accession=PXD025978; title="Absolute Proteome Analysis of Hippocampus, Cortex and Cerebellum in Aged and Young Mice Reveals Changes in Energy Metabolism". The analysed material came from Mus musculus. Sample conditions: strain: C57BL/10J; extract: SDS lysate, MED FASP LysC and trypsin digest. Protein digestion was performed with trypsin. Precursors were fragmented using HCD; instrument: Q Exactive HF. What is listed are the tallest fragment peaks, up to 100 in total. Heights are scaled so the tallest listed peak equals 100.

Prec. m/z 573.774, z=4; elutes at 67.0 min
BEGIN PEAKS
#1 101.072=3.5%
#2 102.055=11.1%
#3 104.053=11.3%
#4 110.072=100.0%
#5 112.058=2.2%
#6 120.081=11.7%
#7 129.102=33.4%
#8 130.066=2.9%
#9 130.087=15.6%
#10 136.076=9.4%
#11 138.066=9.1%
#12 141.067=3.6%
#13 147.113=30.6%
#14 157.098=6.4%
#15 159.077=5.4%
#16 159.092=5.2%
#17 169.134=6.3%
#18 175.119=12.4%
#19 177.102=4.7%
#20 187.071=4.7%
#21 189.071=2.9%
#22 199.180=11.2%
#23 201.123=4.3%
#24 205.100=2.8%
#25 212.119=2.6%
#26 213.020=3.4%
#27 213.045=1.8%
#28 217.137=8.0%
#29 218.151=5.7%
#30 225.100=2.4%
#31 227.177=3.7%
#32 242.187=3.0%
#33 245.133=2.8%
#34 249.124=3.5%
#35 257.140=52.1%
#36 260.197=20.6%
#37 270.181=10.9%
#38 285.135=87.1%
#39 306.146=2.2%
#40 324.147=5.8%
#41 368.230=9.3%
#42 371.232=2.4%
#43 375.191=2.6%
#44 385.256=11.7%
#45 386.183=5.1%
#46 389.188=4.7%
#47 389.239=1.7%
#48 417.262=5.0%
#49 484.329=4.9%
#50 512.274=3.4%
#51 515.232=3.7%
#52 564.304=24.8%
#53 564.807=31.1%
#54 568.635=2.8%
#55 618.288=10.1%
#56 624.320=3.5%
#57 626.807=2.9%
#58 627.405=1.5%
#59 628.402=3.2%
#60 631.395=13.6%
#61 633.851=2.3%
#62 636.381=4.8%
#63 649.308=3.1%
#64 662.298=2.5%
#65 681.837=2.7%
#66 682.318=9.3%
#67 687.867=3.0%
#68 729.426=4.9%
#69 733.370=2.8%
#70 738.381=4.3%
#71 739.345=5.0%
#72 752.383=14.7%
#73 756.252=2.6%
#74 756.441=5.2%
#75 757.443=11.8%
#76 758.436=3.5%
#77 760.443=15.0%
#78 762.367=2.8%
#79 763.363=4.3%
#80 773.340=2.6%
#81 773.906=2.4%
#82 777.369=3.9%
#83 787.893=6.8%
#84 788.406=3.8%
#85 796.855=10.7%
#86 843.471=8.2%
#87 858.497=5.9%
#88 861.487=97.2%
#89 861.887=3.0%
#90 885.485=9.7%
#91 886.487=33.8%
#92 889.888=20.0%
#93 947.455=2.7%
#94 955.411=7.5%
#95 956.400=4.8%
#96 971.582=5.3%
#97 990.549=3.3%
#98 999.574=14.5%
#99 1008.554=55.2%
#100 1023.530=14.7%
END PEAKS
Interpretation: GVIIMGEDDDSHPSEMRLYK
Conf.: 0.98
Not ruled out: none
Mods: none
Calculated mass: 2291.0562 Da
Explained intensity: 27%
Backbone bonds with an ion: 10 of 19
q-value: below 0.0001
From protein: PITH domain-containing protein 1 (Pithd1, Q8BWR2)
Protein positions: 90-109
Observed mass: 2291.067 Da
Order not shown by the fragments: G1-V2, G6-E7, S11-H12, P13-Y19
Peaks accounted for:
ion	m/z
y1	147.113
y8	1023.530
y8^2+	512.274
y10^2+	624.320
y11^2+	681.837
y12^2+	739.345
y13^2+	796.855
y15^2+	889.888
y16^2+	955.411
b2	157.098
b3	270.181
y1-17	130.087
a2	129.102
a3	242.187
immonium E	102.055
immonium M	104.053
immonium H	110.072
immonium Y	136.076
Likely co-fragmented peptide: HFTEFVPLR (2+, m/z 573.31): y1 175.119, b2 285.135, y3 385.256, b3 386.183, y4 484.329, y5 631.395, b5 662.298, y6 760.443, y7 861.487, y8 1008.554